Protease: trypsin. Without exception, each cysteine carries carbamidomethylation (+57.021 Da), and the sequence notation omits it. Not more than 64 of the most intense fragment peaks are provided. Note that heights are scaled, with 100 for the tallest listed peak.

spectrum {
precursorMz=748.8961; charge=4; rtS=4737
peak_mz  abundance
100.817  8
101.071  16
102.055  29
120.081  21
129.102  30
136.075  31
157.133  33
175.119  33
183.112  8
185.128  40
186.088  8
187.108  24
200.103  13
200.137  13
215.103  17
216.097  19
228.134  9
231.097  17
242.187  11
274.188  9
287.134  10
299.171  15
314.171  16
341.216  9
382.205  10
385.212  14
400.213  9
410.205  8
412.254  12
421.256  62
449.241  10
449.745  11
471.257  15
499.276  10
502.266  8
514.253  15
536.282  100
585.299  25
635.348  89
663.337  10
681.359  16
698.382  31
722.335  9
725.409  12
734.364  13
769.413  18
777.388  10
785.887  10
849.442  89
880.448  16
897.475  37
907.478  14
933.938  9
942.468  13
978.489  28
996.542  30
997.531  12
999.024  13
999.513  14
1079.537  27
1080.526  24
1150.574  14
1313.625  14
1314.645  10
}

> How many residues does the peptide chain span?
The peptide is 27 residues long.

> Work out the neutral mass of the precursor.
2991.555 Da, obtained as 4 × (m/z − 1.00728).

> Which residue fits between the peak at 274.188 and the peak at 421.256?
The residue matching the gap of 147.068 is phenylalanine (F), residue mass 147.068.

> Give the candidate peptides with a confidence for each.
{"LASQANIAQVLAELKEYATEVDVDFVR": 0.99}

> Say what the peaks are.
101.071  imm Q
102.055  imm E
120.081  imm F
136.075  imm Y
157.133  a2
175.119  y1
185.128  b2
186.088  AN internal
187.108  VD-CO internal
200.103  QA internal
200.137  NI-CO internal
215.103  VD internal
216.097  SQ internal
228.134  NI internal
231.097  TE internal
242.187  LK internal
274.188  y2
287.134  ASQ internal
299.171  ANI internal
314.171  LAE internal
341.216  QVL internal
382.205  b4-H2O
400.213  b4
412.254  IAQV internal
421.256  y3
471.257  b5
536.282  y4
585.299  b6
635.348  y5
681.359  b7-NH3
698.382  b7
769.413  b8
777.388  y13-NH3^2+
785.887  y13^2+
849.442  y7
880.448  b9-NH3
897.475  b9
942.468  y16^2+
978.489  y8
996.542  b10
999.024  y17^2+
999.513  b19-NH3^2+
1079.537  y9
1150.574  y10
1313.625  y11

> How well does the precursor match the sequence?
theoretical_mz=748.8961; error=0.0 ppm.

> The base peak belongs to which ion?
That peak, m/z 536.282, is y4: the last 4 residues (DFVR), charge 1+.

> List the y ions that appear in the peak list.
y1, y2, y3, y4, y5, y7, y8, y9, y10, y11, y13, y16 and y17.